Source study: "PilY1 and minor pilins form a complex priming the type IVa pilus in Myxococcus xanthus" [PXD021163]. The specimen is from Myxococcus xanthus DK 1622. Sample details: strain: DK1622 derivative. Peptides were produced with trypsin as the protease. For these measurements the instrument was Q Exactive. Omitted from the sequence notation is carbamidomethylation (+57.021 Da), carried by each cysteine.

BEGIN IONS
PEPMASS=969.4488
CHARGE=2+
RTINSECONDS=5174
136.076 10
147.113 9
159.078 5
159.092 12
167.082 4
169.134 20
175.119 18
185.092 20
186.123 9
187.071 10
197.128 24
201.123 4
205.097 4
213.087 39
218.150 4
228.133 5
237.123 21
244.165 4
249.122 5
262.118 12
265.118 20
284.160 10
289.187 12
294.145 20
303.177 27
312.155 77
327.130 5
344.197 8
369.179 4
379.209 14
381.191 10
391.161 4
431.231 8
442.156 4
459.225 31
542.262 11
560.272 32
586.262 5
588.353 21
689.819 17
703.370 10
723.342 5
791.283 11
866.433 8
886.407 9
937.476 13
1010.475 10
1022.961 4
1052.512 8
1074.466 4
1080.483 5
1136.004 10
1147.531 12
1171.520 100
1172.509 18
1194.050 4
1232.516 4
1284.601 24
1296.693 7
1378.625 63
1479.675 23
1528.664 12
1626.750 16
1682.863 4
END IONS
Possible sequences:
1. DPVFTPNDDAYDWLAAK (0.99)
Chemical formula: C89H124N20O29; Calculated monoisotopic mass: 1936.8843 Da; Precursor mass error: -0.7 ppm; Intensity explained: 59%; Backbone bonds with an ion: 12 of 16; Protein: Lipoxygenase family protein (MXAN_1744, Q1DBH9); Stretches of unproven order: D1-P2, P6-D8, W13-L14
Annotation: 136.076 is immonium Y; 147.113 is y1+; 159.078 is internal-DA-CO; 159.092 is immonium W; 169.134 is internal-PV-CO; 185.092 is a2+; 187.071 is internal-DA; 197.128 is internal-PV; 201.123 is y2-NH3+; 213.087 is b2+; 218.150 is y2+; 249.122 is internal-FT; 284.160 is a3+; 289.187 is y3+; 294.145 is b3-H2O+; 312.155 is b3+; 327.130 is internal-PND; 344.197 is internal-PVF; 431.231 is a4+; 442.156 is internal-PNDD; 459.225 is b4+; 542.262 is b5-H2O+; 560.272 is b5+; 588.353 is y5+; 689.819 is y12++; 703.370 is y6+; 866.433 is y7+; 886.407 is b8+; 937.476 is y8+; 1052.512 is y9+; 1378.625 is y12+; 1479.675 is y13+; 1626.750 is y14+
Further peaks fit a co-eluting peptide: GFGFIVQDGGGEDVFVHHSAINMDGFR [z=3] - 175.119 is y1+; 205.097 is b2+; 262.118 is b3+; 379.209 is y3+; 1010.475 is y9+; 1147.531 is y10+